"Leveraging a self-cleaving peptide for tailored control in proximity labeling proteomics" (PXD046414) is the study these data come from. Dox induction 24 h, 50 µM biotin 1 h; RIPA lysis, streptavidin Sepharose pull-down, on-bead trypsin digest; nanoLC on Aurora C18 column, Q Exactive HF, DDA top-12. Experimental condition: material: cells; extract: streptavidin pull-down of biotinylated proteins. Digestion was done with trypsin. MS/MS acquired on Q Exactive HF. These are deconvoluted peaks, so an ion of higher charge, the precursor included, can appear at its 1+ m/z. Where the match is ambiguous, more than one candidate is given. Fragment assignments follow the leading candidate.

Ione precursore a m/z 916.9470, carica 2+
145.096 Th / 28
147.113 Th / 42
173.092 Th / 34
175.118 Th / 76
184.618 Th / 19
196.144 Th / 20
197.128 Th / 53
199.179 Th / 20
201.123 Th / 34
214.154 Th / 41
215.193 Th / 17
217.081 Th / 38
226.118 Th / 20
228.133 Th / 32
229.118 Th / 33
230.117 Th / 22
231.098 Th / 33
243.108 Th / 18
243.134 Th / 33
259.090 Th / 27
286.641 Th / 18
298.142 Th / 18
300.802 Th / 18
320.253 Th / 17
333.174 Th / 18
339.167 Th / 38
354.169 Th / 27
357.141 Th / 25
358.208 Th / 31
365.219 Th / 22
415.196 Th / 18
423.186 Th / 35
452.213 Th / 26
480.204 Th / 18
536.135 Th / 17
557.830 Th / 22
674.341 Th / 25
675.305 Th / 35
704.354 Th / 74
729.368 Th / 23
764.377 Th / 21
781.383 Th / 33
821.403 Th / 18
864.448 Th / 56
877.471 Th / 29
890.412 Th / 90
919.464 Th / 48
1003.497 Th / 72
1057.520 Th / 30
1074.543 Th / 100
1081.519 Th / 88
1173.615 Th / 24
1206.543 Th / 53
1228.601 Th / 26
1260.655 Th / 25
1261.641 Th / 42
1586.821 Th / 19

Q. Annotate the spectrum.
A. y1 (175.118); y6 (704.354); y8 (890.412); y9 (1003.497); y10 (1074.543); y11 (1173.615); y12 (1260.655); y13 2+ (674.341); b2 (259.090); y10-NH3 (1057.520); b3-H2O (354.169); a2 (231.098)

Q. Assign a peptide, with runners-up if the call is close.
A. EELNSSVAIADTALEDR, confident, 99%

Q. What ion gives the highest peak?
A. m/z 1074.543 corresponds to y10, i.e. the last 10 residues (AIADTALEDR), charge 1+.

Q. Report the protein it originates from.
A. S1 RNA-binding domain-containing protein 1 (SRBD1, Q8N5C6), residues 85 to 101.